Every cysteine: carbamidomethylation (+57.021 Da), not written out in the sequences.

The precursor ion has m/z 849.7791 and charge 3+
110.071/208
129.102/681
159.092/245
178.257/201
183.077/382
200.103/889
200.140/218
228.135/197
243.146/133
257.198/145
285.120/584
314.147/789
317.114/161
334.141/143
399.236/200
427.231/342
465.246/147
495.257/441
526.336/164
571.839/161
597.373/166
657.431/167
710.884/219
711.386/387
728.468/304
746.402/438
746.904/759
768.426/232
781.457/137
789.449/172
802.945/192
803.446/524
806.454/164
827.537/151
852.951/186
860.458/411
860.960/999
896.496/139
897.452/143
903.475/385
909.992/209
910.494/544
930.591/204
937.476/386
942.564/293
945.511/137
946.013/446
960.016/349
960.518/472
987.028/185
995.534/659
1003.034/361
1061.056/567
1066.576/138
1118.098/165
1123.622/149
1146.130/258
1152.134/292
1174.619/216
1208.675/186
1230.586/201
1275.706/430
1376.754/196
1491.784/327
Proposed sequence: AQNLMALTNVDTPLKGGLNTPLHE (firm)
Chemical formula: C110H183N31O36S
Calculated monoisotopic mass: 2546.3163 Da
Precursor mass error: -0.3 ppm
Bonds covered: 13 of 23
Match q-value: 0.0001
Species: Homo sapiens
Measured neutral mass: 2546.315 Da
Order not shown by the fragments: A1-Q2, N9-V10, P13-K15, G16-T20, P21-L22, H23-E24
What each peak is:
| m/z | ion |
|---|---|
| 110.071 | H immonium |
| 183.077 | b2-NH3 |
| 200.103 | b2 |
| 200.140 | internal NL-CO |
| 228.135 | internal NL |
| 243.146 | internal KGG |
| 285.120 | y2 |
| 314.147 | b3 |
| 399.236 | a4 |
| 427.231 | b4 |
| 495.257 | y4 |
| 746.402 | y14++ |
| 746.904 | y14++ iso1 |
| 852.951 | y16++ |
| 903.475 | y17++ |
| 910.494 | b18-H2O++ |
| 937.476 | y9 |
| 960.016 | y18++ |
| 960.518 | y18++ iso1 |
| 987.028 | y19-NH3++ |
| 995.534 | y19++ |
| 1061.056 | y20++ |
| 1174.619 | y22++ |
| 1275.706 | y12 |
| 1376.754 | y13 |
| 1491.784 | y14 |

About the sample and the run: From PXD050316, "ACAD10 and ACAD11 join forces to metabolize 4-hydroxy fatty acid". Species: Homo sapiens. Sample conditions: material: cell lysate affinity pull-down; extract: anti-HA pull-down. Digested with Glu-C. Spectra were acquired by HCD fragmentation; the instrument was Orbitrap Fusion Lumos.